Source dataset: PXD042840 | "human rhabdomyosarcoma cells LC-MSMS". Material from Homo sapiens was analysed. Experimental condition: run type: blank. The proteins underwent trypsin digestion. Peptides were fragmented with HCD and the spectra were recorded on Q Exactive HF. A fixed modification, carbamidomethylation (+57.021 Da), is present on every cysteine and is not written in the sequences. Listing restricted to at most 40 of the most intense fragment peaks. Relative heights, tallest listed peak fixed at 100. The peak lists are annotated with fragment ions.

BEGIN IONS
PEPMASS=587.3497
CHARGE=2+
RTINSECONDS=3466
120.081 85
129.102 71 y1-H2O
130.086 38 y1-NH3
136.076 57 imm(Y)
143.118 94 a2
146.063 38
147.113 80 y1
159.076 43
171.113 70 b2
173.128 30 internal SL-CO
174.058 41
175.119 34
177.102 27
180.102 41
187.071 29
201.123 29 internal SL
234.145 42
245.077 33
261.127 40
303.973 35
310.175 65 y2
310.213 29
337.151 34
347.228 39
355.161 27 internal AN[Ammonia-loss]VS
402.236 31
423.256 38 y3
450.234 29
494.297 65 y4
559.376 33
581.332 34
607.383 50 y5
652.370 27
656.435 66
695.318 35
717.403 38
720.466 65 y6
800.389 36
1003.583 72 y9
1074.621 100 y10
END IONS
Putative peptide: VAN[Ammonia-loss]VSLLALYK
Estimated probability: 45%
Runners-up: VAN[Ammonia-loss]SVLLALYK - 25%
The peaks leave doubt about the order of one residue pair.